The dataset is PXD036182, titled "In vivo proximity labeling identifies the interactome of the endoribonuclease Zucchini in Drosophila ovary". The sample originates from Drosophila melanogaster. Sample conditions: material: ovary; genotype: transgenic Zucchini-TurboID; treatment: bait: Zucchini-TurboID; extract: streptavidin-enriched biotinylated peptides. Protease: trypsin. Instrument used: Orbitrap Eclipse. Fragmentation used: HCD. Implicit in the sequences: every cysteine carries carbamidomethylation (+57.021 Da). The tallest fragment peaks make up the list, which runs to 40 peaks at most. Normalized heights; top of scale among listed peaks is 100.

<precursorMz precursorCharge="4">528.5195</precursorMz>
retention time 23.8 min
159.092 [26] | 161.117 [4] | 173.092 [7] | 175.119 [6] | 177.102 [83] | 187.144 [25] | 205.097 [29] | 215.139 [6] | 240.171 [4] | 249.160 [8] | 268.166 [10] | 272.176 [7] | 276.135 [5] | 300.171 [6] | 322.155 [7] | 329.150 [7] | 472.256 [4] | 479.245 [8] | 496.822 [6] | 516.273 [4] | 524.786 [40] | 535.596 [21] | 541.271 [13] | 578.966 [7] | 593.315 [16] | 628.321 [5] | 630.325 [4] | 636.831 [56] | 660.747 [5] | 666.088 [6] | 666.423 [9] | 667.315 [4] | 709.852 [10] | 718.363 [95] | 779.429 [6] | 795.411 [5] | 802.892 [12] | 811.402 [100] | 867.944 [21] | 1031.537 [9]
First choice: GFATLWYSHPRKYGQGSR [99%]
PTMs: none
Formula: C97H139N29O25
Monoisotopic mass: 2110.0497 Da
Explained intensity: 86%
Cleavages seen: 11 of 17
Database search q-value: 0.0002
Neutral mass: 2110.049 Da
Ions assigned: 175.119: y1; 667.315: y6; 795.411: y7; 524.786: y9(2+); 593.315: y10(2+); 636.831: y11(2+); 718.363: y12(2+); 479.245: y12(3+); 811.402: y13(2+); 541.271: y13(3+); 867.944: y14(2+); 578.966: y14(3+); 205.097: b2; 276.135: b3; 1031.537: y9-17; 516.273: y9-17(2+); 628.321: y11-17(2+); 709.852: y12-17(2+); 802.892: y13-17(2+); 472.256: b5-18; 177.102: a2; 173.092: int AT; 187.144: int TL-28; 215.139: int TL; 272.176: int LW-28; 300.171: int LW; 159.092: immonium W